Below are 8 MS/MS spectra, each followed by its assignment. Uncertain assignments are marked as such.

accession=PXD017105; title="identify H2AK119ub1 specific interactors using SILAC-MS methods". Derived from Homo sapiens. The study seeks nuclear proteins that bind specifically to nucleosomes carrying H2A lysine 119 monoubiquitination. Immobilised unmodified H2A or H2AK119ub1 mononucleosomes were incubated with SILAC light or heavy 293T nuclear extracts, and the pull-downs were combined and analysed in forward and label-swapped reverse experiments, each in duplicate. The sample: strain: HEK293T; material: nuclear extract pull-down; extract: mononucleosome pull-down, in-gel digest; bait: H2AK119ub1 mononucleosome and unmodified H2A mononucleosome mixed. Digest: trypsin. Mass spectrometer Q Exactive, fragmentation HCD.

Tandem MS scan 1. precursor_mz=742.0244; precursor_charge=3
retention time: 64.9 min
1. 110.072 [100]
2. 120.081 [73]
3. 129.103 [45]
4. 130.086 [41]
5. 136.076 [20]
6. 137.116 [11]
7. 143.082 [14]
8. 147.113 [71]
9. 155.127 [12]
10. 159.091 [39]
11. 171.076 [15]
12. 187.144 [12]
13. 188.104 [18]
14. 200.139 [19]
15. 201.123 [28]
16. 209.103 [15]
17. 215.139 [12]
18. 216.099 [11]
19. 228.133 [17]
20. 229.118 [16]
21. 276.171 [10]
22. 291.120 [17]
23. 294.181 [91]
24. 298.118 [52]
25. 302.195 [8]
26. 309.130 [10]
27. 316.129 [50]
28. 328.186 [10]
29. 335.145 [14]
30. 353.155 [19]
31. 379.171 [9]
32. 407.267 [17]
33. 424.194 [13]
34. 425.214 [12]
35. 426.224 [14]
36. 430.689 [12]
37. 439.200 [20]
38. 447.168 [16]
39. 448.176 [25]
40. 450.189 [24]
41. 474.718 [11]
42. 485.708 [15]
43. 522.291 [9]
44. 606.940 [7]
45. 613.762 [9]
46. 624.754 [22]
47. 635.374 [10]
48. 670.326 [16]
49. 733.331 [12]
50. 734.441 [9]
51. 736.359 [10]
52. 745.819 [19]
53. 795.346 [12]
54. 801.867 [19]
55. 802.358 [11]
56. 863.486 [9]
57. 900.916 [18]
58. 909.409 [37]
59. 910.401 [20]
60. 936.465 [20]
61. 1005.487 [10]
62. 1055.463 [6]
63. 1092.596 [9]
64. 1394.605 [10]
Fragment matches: 110.072 = immonium H, 120.081 = immonium F, 129.103 = y1-H2O, 130.086 = y1-NH3, 136.076 = immonium Y, 147.113 = y1, 188.104 = a2, 201.123 = internal EV-CO, 209.103 = internal HA, 216.099 = b2, 229.118 = internal EV, 276.171 = y2-H2O, 294.181 = y2, 328.186 = internal VID, 335.145 = b3-H2O, 353.155 = b3, 407.267 = y3, 424.194 = b4, 430.689 = b8-NH3 2+, 439.200 = b8 2+, 474.718 = b9 2+, 522.291 = y4, 624.754 = b11 2+, 635.374 = y5, 670.326 = y17 3+, 734.441 = y6, 736.359 = parent-NH3 3+, 745.819 = b13 2+, 795.346 = b14 2+, 863.486 = y7, 909.409 = b16 2+, 936.465 = y16 2+
Peptide: NTHATTHNAYDLEVIDIFK and a sodium ion in place of a proton (+21.982 Da), position not fixed by the fragments
How sure: strong
Also possible: none found

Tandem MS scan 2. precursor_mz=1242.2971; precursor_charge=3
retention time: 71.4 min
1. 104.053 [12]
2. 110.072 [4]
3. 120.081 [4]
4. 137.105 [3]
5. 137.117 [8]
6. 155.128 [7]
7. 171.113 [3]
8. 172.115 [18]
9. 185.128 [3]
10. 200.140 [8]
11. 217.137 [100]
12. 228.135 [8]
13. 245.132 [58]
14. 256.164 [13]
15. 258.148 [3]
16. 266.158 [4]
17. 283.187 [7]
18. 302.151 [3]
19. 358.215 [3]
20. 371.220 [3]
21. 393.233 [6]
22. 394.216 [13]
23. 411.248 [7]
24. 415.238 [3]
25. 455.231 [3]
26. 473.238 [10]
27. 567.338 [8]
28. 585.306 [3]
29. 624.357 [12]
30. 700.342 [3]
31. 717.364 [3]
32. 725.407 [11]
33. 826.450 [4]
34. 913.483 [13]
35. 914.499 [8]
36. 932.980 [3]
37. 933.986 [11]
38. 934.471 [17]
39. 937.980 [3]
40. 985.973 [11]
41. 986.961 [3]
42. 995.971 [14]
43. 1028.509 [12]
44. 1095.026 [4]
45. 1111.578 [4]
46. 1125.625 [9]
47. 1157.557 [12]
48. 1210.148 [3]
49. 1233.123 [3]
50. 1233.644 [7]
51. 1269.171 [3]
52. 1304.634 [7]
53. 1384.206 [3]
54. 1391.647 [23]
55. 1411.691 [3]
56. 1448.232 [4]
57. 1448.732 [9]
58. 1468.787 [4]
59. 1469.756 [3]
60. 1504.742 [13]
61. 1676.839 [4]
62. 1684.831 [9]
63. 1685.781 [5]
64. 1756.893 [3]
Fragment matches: 104.053 = immonium M, 120.081 = immonium F, 137.117 = y1-H2O, 155.128 = y1, 171.113 = internal IG, 200.140 = internal NI-CO, 217.137 = a2, 228.135 = internal NI, 245.132 = b2, 258.148 = internal IGS, 266.158 = y2-NH3, 283.187 = y2, 358.215 = b3, 393.233 = y3-H2O, 394.216 = y3-NH3, 411.248 = y3, 415.238 = b4, 567.338 = y5, 585.306 = b6-H2O, 624.357 = y6, 700.342 = b7-NH3, 717.364 = b7, 725.407 = y7, 826.450 = y8, 913.483 = y9, 1028.509 = y10, 1157.557 = y11, 1304.634 = y12, 1391.647 = y13, 1448.232 = y26 2+, 1448.732 = y26 2+ iso1, 1468.787 = b13, 1504.742 = y14
Peptide: MIIGSTNIETELR[Label:13C(6)15N(4)]PSNNLNLLSFEDSTTGGVQQK[Label:13C(6)15N(2)]
How sure: very strong
Also possible: none found

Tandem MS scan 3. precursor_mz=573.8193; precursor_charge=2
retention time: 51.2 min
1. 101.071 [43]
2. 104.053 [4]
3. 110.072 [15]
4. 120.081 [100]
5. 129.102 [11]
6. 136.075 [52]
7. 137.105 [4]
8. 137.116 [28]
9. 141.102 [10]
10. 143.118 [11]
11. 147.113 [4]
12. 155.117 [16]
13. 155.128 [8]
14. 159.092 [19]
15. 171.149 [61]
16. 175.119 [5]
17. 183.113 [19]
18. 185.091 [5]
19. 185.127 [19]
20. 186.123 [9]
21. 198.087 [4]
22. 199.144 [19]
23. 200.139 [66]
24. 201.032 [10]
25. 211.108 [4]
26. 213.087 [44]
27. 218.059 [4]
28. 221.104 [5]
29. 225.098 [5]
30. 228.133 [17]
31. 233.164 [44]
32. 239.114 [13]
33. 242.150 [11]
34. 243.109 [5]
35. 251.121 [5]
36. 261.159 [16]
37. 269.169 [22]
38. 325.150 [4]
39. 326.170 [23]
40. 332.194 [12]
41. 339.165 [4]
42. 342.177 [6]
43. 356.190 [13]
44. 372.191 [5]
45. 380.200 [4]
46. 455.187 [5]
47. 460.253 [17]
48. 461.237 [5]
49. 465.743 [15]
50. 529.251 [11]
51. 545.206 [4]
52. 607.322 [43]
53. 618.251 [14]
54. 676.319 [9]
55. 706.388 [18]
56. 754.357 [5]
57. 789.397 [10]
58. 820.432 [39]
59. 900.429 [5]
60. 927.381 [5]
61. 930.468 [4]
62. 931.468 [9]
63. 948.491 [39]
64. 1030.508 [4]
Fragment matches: 101.071 = immonium Q, 120.081 = immonium F, 171.149 = a2, 185.127 = y1, 199.144 = b2, 332.194 = y2, 342.177 = internal VQN, 460.253 = y3, 607.322 = y4, 706.388 = y5, 820.432 = y6, 931.468 = y7-NH3, 948.491 = y7
Peptide: VVQNVFQFR[Label:13C(6)15N(4)]
How sure: very strong
Also possible: none found

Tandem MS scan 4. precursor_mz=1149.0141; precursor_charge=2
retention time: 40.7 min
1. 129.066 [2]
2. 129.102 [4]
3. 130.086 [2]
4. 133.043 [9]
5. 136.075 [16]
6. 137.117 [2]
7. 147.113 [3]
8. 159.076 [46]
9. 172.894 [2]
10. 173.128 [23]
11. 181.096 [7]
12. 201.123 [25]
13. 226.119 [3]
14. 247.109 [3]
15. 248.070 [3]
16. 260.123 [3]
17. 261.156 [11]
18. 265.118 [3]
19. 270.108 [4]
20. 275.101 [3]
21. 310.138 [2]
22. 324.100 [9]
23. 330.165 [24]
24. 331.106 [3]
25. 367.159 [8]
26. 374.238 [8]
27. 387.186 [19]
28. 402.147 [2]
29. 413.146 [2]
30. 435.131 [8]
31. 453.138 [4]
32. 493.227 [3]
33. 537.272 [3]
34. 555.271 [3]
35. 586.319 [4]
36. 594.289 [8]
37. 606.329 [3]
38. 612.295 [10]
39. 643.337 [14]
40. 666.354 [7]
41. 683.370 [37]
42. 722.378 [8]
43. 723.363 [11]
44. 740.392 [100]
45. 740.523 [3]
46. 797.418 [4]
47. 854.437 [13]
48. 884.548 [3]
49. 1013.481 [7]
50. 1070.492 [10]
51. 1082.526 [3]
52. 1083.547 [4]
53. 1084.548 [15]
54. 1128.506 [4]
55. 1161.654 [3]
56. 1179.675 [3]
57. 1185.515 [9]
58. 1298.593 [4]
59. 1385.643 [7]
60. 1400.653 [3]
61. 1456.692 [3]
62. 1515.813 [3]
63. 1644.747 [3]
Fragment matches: 129.102 = y1-H2O, 130.086 = y1-NH3, 133.043 = immonium C(cam), 136.075 = immonium Y, 147.113 = y1, 159.076 = internal AS, 173.128 = a2, 201.123 = b2, 248.070 = internal C[Carbamidomethyl]S, 260.123 = internal STA, 261.156 = y2, 270.108 = internal PD[Carbamidomethyl], 324.100 = internal YC[Carbamidomethyl], 330.165 = b3, 367.159 = internal PPD[Carbamidomethyl], 374.238 = y3, 387.186 = internal ASID, 493.227 = b4, 594.289 = internal PPD[Carbamidomethyl]LN, 643.337 = y5, 722.378 = y6-H2O, 723.363 = y6-NH3, 740.392 = y6, 854.437 = y7, 1070.492 = y9, 1185.515 = y10, 1385.643 = y12, 1456.692 = y13, 1644.747 = y15
Peptide: SLEYC[Carbamidomethyl]STASIDSENPPD[Carbamidomethyl]LNK
How sure: moderate
Also possible: none found

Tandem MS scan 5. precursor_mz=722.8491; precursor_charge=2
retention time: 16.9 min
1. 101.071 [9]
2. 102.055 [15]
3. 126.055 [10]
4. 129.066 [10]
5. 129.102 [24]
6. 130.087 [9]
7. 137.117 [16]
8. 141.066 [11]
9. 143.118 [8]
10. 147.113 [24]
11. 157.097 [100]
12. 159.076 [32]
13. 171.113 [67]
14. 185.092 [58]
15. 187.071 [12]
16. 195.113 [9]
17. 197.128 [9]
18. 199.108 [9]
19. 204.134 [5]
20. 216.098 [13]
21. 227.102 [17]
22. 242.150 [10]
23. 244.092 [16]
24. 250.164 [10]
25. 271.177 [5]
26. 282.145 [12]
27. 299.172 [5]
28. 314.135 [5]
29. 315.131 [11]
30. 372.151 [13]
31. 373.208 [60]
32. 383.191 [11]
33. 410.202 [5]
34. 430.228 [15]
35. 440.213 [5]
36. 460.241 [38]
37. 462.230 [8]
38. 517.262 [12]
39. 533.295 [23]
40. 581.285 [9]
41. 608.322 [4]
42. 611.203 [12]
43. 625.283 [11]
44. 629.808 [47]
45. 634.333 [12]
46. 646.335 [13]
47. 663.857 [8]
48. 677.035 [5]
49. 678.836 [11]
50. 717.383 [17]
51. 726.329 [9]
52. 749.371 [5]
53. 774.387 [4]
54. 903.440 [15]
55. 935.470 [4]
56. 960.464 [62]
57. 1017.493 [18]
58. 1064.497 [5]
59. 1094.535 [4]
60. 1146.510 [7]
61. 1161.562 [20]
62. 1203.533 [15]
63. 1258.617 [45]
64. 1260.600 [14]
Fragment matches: 102.055 = immonium E, 129.102 = y1-H2O, 130.087 = y1-NH3, 143.118 = a2, 147.113 = y1, 171.113 = b2, 242.150 = b3, 244.092 = internal GEG, 271.177 = a4, 299.172 = b4, 314.135 = internal SPE, 315.131 = internal GE[Carbamidomethyl]A, 372.151 = internal GGE[Carbamidomethyl]A, 373.208 = y3, 410.202 = b5-H2O, 460.241 = y4, 646.335 = y6, 717.383 = y7, 903.440 = y8, 960.464 = y9, 1017.493 = y10
Peptide: LGAGEGGE[Carbamidomethyl]ASVSPEK
How sure: weak
Also possible: LGAGE[Carbamidomethyl]GGEASVSPEK (very weak)

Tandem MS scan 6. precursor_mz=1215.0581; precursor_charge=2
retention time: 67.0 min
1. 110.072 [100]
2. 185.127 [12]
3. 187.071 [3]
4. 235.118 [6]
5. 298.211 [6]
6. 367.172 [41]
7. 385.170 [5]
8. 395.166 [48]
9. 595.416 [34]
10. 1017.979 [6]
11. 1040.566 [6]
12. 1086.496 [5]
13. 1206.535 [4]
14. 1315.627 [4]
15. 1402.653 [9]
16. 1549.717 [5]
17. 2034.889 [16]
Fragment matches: 110.072 = immonium H, 185.127 = y1, 187.071 = b2, 235.118 = internal HP, 298.211 = y2, 367.172 = a4, 385.170 = internal PSEA, 395.166 = b4, 595.416 = y5, 1017.979 = y18 2+, 1040.566 = y9, 1086.496 = y19 2+, 1206.535 = parent-NH3 2+, 1315.627 = y11, 1402.653 = y12, 1549.717 = y13
Peptide: DAAHPSEATFSC[Carbamidomethyl]DC[Carbamidomethyl]VADALILR[Label:13C(6)15N(4)]
How sure: strong
Also possible: none found

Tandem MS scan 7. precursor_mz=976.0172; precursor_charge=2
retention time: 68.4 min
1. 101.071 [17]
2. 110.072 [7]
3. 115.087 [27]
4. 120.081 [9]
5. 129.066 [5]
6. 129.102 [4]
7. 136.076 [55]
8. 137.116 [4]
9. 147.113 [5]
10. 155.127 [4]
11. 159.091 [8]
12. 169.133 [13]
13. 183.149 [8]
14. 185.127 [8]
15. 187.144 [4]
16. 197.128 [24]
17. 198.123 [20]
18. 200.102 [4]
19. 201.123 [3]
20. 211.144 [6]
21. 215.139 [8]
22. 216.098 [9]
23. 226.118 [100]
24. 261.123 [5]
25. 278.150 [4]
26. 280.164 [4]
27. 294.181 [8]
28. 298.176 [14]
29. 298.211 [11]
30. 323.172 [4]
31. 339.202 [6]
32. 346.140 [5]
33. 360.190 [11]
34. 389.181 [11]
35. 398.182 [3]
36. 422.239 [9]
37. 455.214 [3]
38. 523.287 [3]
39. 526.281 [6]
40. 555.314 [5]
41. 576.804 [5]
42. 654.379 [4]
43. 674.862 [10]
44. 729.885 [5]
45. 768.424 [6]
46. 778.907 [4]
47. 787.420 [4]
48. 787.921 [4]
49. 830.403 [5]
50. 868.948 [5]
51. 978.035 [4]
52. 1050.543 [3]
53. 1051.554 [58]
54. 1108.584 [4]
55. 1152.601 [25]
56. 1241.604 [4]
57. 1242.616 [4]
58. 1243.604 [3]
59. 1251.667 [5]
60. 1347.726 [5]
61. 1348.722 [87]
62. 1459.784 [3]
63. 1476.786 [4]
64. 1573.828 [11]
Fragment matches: 101.071 = immonium Q, 136.076 = immonium Y, 159.091 = immonium W, 185.127 = y1, 187.144 = a2, 197.128 = b2-H2O, 198.123 = internal PQ-CO, 201.123 = internal VT, 215.139 = b2, 226.118 = internal PQ, 261.123 = internal YP, 280.164 = internal PVT-H2O, 298.176 = internal PVT, 298.211 = y2, 323.172 = internal PQP, 360.190 = b3-H2O, 389.181 = internal YPQ, 398.182 = internal PWN, 422.239 = internal PQPV, 523.287 = internal PQPVT, 526.281 = y8 2+, 555.314 = y4, 576.804 = y9 2+, 654.379 = y5, 674.862 = y11 2+, 729.885 = y12-H2O 2+, 768.424 = y6, 778.907 = y13-NH3 2+, 787.420 = y13 2+, 787.921 = y13 2+ iso1, 868.948 = y14 2+, 1051.554 = y8, 1152.601 = y9, 1251.667 = y10, 1348.722 = y11, 1476.786 = y12, 1573.828 = y13
Peptide: LTYPQPVTPWNVQELR[Label:13C(6)15N(4)]
How sure: very strong
Also possible: none found

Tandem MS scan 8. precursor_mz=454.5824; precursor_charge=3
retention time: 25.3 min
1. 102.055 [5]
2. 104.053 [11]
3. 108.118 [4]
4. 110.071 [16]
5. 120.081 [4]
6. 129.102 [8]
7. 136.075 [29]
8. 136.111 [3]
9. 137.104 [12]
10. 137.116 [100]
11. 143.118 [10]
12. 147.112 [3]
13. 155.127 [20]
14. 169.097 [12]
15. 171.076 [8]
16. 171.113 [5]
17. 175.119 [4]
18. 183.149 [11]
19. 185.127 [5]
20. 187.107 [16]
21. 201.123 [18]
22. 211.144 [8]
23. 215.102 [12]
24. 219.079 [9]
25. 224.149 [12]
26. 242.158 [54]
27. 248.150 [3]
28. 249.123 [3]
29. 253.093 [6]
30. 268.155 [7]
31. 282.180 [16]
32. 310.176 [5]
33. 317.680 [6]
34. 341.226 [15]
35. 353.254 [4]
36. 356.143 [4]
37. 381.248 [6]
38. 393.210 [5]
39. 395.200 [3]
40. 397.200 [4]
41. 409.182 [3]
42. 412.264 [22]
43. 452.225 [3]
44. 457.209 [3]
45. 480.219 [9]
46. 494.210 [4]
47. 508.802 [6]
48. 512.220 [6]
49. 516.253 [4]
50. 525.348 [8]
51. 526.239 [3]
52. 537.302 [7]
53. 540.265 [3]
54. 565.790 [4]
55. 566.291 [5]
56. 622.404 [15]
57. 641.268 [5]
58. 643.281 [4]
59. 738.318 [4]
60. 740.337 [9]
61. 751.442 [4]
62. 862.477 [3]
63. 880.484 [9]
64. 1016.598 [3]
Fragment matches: 102.055 = immonium E, 104.053 = immonium M, 137.116 = y1-H2O, 155.127 = y1, 187.107 = a2, 215.102 = b2, 224.149 = y2-H2O, 242.158 = y2, 282.180 = internal PLA, 341.226 = y3, 356.143 = internal EEP, 381.248 = internal PLAV, 395.200 = internal K[Label:13C(6)15N(2)]EE, 397.200 = internal MK[Label:13C(6)15N(2)]E, 412.264 = y4, 508.802 = y9 2+, 525.348 = y5, 526.239 = internal MK[Label:13C(6)15N(2)]EE, 622.404 = y6, 740.337 = b6, 751.442 = y7, 862.477 = y8-H2O, 880.484 = y8, 1016.598 = y9
Peptide: VDMK[Label:13C(6)15N(2)]EEPLAVSK[Label:13C(6)15N(2)]
How sure: very strong
Also possible: none found